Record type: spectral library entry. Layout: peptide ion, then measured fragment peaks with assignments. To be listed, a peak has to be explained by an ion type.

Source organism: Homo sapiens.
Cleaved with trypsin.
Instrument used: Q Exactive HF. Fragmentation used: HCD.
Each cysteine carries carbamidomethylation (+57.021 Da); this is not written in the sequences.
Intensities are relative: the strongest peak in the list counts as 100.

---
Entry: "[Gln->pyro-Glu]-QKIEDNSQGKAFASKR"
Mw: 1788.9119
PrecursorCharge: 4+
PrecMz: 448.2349
x: [864.499, 719.353, 711.333, 710.847, 694.305, 693.327, 679.389, 654.835, 646.327, 608.352, 597.292, 588.811, 579.277, 540.303, 496.782, 488.274, 487.779, 482.259, 461.283, 444.231, 443.981, 432.754, 404.241, 390.246, 353.219, 340.197, 335.207, 240.135, 231.145, 222.123, 186.124, 175.119]
abundance: [21, 31, 33, 21, 18, 14, 85, 29, 21, 70, 37, 16, 15, 47, 24, 88, 45, 27, 98, 23, 39, 85, 29, 82, 52, 21, 43, 100, 21, 34, 29, 59]
assignment: ["y8", "y13++", "b6", "y13-NH3++", "b6-NH3", "b6-H2O", "y6", "y12++", "y12-NH3++", "y5", "b5", "y11-NH3++", "b5-H2O", "y10++", "y9++", "y9-NH3++", "y9-H2O++", "b4", "y4", "p-NH3++++ isotope", "p-NH3++++", "y8++", "y7++", "y3", "b3", "y6++", "b3-H2O", "b2", "y4++", "b2-H2O", "internal GK", "y1"]
Probability: 99%

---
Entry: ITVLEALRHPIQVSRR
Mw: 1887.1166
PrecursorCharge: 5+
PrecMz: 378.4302
x: [731.424, 722.912, 666.901, 658.387, 645.377, 628.357, 558.669, 525.646, 496.790, 487.953, 444.937, 428.262, 323.192, 243.134, 215.140, 213.160, 201.124, 187.144, 185.165, 183.112, 175.119, 173.129]
abundance: [10, 4, 4, 3, 5, 3, 9, 100, 5, 35, 13, 13, 5, 4, 13, 4, 10, 8, 10, 3, 11, 55]
assignment: ["y12++", "y12-NH3++", "y11++", "y11-NH3++", "y5", "y5-NH3", "y14+++", "y13+++", "y8++", "y12+++", "y11+++", "y7++", "y5++", "internal LE", "b2", "internal VL", "internal TV", "a2", "internal VL-CO", "internal TV-H2O", "y1", "internal TV-CO"]
Probability: 99%